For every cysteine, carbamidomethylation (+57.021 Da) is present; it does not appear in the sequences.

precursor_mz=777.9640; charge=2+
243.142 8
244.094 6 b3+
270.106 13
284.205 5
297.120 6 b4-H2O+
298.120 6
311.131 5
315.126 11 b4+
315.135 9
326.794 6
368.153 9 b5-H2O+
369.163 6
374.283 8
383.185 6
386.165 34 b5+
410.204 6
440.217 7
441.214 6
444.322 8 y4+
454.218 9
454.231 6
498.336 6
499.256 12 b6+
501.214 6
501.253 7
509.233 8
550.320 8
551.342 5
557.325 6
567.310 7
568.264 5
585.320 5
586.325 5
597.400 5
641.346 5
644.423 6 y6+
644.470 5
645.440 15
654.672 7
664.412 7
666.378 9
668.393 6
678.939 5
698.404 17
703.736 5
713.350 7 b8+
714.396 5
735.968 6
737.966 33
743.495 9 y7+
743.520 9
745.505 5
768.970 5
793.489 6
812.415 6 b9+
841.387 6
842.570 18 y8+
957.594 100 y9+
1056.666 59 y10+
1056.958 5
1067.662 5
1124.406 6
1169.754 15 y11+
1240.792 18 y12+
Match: DGAAALVDVVSLALLK
Confidence: 90%
Theoretical neutral mass: 1553.9029 Da | Matched intensity: 48% | Cleavages seen: 9 of 15 | Protein: HesB protein family (CCNA_02088, A0A0H3C9R3) | Protein positions: 61-76 | Taxon: Caulobacter vibrioides | Measured neutral mass: 1553.913 Da | Residues the ladder does not order: D1-A3, S11-L12, A13-K16

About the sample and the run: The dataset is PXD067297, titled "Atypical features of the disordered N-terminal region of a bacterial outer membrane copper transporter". This sample is of Caulobacter vibrioides NA1000 origin. Sample details: strain: NA1000; medium: PYE. Proteins were subjected to digestion with trypsin. Analysis was carried out on timsTOF Pro.